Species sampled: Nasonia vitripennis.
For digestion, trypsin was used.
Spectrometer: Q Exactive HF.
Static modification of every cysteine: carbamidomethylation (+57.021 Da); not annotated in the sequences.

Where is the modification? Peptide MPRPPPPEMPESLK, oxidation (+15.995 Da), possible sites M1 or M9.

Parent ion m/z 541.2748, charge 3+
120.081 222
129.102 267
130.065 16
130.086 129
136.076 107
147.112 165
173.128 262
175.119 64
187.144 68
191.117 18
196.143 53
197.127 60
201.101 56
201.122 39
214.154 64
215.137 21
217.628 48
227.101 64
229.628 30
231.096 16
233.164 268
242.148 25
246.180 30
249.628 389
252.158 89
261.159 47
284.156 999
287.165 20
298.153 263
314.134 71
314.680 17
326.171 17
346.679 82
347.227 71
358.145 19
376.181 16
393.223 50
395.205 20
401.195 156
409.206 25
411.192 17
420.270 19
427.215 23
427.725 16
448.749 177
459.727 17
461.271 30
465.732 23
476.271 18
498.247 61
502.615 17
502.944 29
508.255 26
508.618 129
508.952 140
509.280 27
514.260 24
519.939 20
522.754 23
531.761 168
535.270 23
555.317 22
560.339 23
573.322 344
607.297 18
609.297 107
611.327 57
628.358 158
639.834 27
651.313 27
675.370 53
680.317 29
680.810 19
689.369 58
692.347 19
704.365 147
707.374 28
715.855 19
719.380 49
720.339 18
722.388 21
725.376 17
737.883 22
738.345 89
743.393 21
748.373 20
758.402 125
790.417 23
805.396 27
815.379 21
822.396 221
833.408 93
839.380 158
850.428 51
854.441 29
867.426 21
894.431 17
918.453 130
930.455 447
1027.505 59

The ions b4++ at 249.628, b5++ at 298.153 and y8+ at 930.455 fit M1 and not M9. site: M1 | peptide: M(ox)PRPPPPEMPESLK.

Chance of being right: 0.99
Peak identities:
  147.112 y1+ +K
  347.227 y3+ +SL
  476.271 y4+ +E
  573.322 y5+ +P
  287.165 y5++
  704.365 y6+ +M
  833.408 y7+ +E
  930.455 y8+ +P
  465.732 y8++
  1027.505 y9+ +P
  514.260 y9++
  689.369 y12++ +RPP
  737.883 y13++ +P
  401.195 b3+ +M(ox)PR
  201.101 b3++
  498.247 b4+ +P
  249.628 b4++
  298.153 b5++ +P
  692.347 b6+ +P
  346.679 b6++
  395.205 b7++ +P
  918.453 b8+ +E
  459.727 b8++
  738.345 b13++
  129.102 y1-H2O+
  130.086 y1-NH3+
  555.317 y5-H2O+
  628.358 b6-CH4SO+
  519.939 parent-CH4SO+++
  535.270 parent-H2O+++
  314.134 PES internal
  427.215 PESL internal